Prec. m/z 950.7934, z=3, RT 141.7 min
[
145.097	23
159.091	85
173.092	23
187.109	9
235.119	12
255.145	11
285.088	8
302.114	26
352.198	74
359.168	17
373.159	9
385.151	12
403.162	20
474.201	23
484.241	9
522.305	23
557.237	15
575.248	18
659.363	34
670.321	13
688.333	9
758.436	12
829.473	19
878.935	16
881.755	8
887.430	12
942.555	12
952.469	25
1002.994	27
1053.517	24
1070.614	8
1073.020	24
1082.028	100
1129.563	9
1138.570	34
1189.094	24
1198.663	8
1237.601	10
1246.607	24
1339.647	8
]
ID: TAWDTLGTTFN[+0.9840]DEAQQQLAVHGLPHV
Certainty: weak
Other possibilities: TAWDTLGTTFNDEAQ[+0.9840]QQLAVHGLPHV (weak)
Neutral mass: 2849.358 Da
Annotation, taking the likeliest candidate: a2 (145.097) | immonium W (159.091) | b2 (173.092) | PH internal (235.119) | y2 (255.145) | WD internal (302.114) | y3 (352.198) | b3 (359.168) | WDT-H2O internal (385.151) | WDT internal (403.162) | b4 (474.201) | y5 (522.305) | b5-H2O (557.237) | b5 (575.248) | y6 (659.363) | b6-H2O (670.321) | b6 (688.333) | y7 (758.436) | y8 (829.473) | y16++ (878.935) | y9 (942.555) | y17++ (952.469) | y18++ (1002.994) | y19++ (1053.517) | y10 (1070.614) | y20-H2O++ (1073.020) | y20++ (1082.028) | y21-H2O++ (1129.563) | y21++ (1138.570) | y22++ (1189.094) | y11 (1198.663) | y23-H2O++ (1237.601) | y23++ (1246.607) | y24++ (1339.647)

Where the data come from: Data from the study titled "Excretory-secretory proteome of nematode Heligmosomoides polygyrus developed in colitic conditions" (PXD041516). Material from Heligmosomoides polygyrus bakeri was analysed. The sample: material: excretory-secretory products; time: L4 stage (6 days post infection). Protease used: trypsin. Instrument for these spectra: LTQ Orbitrap Elite.